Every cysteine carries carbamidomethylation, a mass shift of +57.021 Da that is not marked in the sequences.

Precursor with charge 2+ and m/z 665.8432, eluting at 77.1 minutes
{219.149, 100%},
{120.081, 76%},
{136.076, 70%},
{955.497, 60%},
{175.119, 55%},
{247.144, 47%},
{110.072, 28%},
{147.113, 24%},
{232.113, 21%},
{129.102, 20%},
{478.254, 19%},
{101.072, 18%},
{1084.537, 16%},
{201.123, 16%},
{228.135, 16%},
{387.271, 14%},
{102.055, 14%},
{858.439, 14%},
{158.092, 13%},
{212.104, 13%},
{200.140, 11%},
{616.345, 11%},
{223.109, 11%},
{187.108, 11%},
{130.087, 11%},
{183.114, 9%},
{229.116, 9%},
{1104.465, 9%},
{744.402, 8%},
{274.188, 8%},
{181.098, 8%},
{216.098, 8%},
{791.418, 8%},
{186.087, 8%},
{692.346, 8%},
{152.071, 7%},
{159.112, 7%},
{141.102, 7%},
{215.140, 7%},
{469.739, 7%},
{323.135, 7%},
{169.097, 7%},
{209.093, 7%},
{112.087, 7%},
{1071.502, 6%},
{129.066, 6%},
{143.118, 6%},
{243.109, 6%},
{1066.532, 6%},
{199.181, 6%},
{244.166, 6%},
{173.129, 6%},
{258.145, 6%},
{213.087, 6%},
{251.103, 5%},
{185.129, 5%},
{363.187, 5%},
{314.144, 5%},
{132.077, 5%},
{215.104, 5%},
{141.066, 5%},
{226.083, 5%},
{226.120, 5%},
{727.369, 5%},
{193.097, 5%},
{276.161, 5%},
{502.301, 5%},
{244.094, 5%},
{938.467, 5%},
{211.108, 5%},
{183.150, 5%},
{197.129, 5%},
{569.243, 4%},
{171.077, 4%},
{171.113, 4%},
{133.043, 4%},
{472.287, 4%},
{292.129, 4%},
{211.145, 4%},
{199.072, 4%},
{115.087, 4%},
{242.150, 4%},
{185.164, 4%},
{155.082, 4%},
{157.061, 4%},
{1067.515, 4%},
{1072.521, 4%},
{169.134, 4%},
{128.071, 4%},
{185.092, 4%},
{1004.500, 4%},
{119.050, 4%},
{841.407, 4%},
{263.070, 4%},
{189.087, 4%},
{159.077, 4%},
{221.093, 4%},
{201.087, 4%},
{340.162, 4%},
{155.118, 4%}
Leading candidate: FVEPNQNDLVR (confidence 99%)
Modifications: none
Error: +3.1 ppm
Cleavages seen: 9 of 10
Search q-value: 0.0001
Species: Caenorhabditis elegans
Neutral mass: 1329.672 Da
Order not fixed by the main ion series: F1-V2
Fragment matches: 175.119 (y1), 274.188 (y2), 387.271 (y3), 502.301 (y4), 616.345 (y5), 744.402 (y6), 858.439 (y7), 955.497 (y8), 478.254 (y8++), 1084.537 (y9), 247.144 (b2), 158.092 (y1-NH3), 727.369 (y6-NH3), 841.407 (y7-NH3), 938.467 (y8-NH3), 469.739 (y8-NH3++), 1066.532 (y9-H2O), 1067.515 (y9-NH3), 219.149 (a2), 212.104 (PN internal), 243.109 (NQ internal), 340.162 (PNQ internal), 101.072 (Q immonium), 102.055 (E immonium), 112.087 (R-NH3 immonium), 120.081 (F immonium)

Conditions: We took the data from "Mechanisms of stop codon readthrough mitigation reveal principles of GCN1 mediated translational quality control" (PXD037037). Species listed for the study: Caenorhabditis elegans and Homo sapiens. Peptides were produced with trypsin as the protease. The measurements used Q Exactive HF as the mass spectrometer and HCD for fragmentation.